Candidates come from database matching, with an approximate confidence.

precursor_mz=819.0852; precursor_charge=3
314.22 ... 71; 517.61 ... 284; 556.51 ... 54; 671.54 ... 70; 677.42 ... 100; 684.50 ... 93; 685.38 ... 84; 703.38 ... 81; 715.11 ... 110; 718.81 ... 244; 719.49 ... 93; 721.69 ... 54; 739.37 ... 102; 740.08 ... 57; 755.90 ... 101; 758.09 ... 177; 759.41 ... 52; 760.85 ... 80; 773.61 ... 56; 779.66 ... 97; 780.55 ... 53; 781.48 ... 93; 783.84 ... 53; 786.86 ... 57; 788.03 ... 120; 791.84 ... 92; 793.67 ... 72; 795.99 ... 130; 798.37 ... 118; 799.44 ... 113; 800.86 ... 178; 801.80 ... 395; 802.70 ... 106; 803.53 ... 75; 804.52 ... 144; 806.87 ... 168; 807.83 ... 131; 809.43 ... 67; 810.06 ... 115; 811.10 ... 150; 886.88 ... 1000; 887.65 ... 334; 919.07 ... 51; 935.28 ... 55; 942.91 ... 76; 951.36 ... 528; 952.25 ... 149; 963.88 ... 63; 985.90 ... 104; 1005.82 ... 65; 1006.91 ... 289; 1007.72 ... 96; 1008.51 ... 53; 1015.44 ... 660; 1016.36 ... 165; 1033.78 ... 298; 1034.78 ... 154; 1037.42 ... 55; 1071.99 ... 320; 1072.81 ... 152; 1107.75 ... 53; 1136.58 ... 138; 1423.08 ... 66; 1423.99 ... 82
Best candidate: ALEIQEPEQAVTLPPHEPAEEK
Posterior probability: 90%
Formula: C108H171N27O38
Monoisotopic mass: 2454.2278 Da
Error: +2.4 ppm
Share of listed intensity explained: 32%
Species: Selaginella moellendorffii
Fragment annotation: 314.22: b(3); 684.50: b(6); 758.09: y(20)^3; 760.85: b(14)^2; 773.61: y(14)^2; 781.48: b(7); 886.88: y(16)^2; 951.36: y(17)^2; 1015.44: y(18)^2; 1071.99: y(19)^2

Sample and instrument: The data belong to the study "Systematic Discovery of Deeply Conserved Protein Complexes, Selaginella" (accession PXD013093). Species: Selaginella moellendorffii. The sample: run type: fraction series; material: green tissue; extract: native protein extract, size exclusion chromatography; fraction: SEC fraction 06. Protease for the digest: trypsin. Data were collected on Orbitrap Fusion Lumos. Fragment masses are of low resolution, good to about 0.5 m/z.